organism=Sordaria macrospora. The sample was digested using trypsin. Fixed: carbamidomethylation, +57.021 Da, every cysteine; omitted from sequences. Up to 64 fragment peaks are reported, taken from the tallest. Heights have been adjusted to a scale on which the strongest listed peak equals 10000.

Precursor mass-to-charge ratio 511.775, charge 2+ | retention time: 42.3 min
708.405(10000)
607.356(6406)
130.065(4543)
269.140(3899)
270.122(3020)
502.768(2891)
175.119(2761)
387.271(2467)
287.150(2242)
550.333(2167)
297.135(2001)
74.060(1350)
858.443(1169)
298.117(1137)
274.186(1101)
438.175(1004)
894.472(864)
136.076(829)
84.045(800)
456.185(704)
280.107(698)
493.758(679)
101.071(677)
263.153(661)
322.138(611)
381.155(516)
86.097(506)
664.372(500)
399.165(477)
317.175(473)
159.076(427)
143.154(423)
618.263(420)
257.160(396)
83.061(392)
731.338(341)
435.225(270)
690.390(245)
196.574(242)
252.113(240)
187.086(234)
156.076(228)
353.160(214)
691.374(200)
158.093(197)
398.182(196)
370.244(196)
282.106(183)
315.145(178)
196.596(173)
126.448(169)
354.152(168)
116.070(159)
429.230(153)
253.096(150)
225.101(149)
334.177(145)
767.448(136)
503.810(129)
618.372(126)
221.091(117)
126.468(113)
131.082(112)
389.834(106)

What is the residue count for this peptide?
Length: 8 residues.

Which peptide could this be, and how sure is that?
QWTGYLVR
Est. probability: 0.99

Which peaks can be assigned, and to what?
T immonium at 74.060, Q-NH3 immonium at 84.045, L/I immonium at 86.097, a1 at 101.071, internal TG-CO at 131.082, Y immonium at 136.076, y1-NH3 at 158.093, internal TG at 159.076, y1 at 175.119, internal GY at 221.091, y2-NH3 at 257.160, y2 at 274.186, a2 at 287.150, b2-H2O at 297.135, b2-NH3 at 298.117, b2 at 315.145, internal TGY at 322.138, internal GYL at 334.177, y3-NH3 at 370.244, y3 at 387.271, b3-H2O at 398.182, b3-NH3 at 399.165, internal TGYL at 435.225, b4-NH3 at 456.185, p-H2O^2 at 502.768, y4 at 550.333, y5 at 607.356, b5-H2O at 618.263, y6-H2O at 690.390, y6-NH3 at 691.374, y6 at 708.405, y7 at 894.472

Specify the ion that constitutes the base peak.
The m/z 708.405 peak is y6, meaning the last 6 residues (TGYLVR), charge 1+.

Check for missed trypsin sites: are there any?
None were missed.

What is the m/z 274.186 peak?
m/z 274.186 is y2: the last 2 residues (VR), charge 1+.

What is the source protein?
Glutaminase A (SMACR_02525, A0A8S8ZQD4), residues 549 to 556.